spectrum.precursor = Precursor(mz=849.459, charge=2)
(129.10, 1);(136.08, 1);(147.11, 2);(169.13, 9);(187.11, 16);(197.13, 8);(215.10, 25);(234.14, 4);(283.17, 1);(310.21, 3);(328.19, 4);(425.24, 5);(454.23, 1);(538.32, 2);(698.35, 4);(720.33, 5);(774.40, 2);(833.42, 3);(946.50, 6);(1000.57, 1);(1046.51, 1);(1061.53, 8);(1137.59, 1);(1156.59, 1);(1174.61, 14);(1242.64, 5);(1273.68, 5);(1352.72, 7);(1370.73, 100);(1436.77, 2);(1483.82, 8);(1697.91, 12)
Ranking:
1. DVIPVIDLLPFGYSK and a sodium ion in place of a proton (+21.982 Da), position not fixed by the fragments (prob. 90%)
Protein: Large ribosomal subunit protein uL15 (BJF96_g8253, A0A2J8FAG5) | Residues: 97-111
Peak annotations: 129.10 y1-H2O, 136.08 imm(Y), 147.11 y1, 169.13 PV-CO internal, 187.11 a2, 197.13 PV internal, 215.10 b2, 234.14 y2, 310.21 VIP internal, 328.19 b3, 425.24 b4, 454.23 y4, 698.35 y6, 774.40 b7, 1000.57 b9, 1061.53 y9, 1174.61 y10, 1273.68 y11, 1352.72 y12-H2O, 1370.73 y12, 1483.82 y13, 1697.91 parent

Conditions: Derived from Verticillium dahliae JR2. Recorded for this sample: strain: JR2; material: mycelium; medium: simulated xylem medium; time: 2 days; extract: GFP pull-down eluate. Digest: trypsin. What were the spectra measured on? Q Exactive HF. Fragment peaks have been charge-reduced to 1+ wherever their charge could be determined.